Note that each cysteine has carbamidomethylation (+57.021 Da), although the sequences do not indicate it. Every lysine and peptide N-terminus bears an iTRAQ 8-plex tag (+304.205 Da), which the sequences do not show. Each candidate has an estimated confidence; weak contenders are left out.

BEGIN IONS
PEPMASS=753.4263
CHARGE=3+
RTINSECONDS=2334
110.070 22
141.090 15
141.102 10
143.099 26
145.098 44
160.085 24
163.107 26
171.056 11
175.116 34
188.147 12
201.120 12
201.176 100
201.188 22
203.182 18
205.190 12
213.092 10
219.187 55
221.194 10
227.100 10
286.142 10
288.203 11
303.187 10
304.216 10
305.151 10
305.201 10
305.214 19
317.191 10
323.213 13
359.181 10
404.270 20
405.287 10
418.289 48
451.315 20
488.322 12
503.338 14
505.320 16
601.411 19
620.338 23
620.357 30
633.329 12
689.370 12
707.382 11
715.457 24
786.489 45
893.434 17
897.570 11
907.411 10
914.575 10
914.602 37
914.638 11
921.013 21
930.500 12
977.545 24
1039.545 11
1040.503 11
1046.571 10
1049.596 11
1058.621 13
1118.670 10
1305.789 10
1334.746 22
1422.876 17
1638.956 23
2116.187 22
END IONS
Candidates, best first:
#1 ISDSEGFKANLSLLR, probable
Modifications: only the fixed ones
Precursor mass error: -14.2 ppm
Share of listed intensity explained: 32%
From protein: Splicing factor, proline- and glutamine-rich (Sfpq, Q8VIJ6)
Position in protein: 264-278
Organism: Mus musculus
Stretches of unproven order: S12-L13
Peak assignments: {"y1 +R": 175.12, "y2 +L": 288.20, "y4 +SL": 488.32, "y5 +L": 601.41, "y6 +N": 715.46, "y7 +A": 786.49, "y10 +GFK": 1422.88, "y12 +SE": 1638.96, "y14++ +SD": 921.01, "b1 +I": 418.29, "b2 +S": 505.32, "b3 +D": 620.36, "b4 +S": 707.38, "b6 +EG": 893.43, "b7 +F": 1040.50, "b4-H2O": 689.37, "b13-NH3++": 977.55, "cleaved tag": 305.21}

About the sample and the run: The sample was taken from Mus musculus. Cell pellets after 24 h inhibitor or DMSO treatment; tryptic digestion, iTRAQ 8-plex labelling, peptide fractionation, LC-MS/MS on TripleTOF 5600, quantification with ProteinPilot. Recorded for this sample: material: cultured fibroblast cells; time: 24 h treatment; medium: DMEM with 10% fetal bovine serum; mixed in run: normal NIH-3T3 and Ras-transformed NIH-3T3 cells treated with vehicle (DMSO), geldanamycin, PU-H71 or pochoxime A. The protease here was trypsin. Instrument for these spectra: TripleTOF 5600.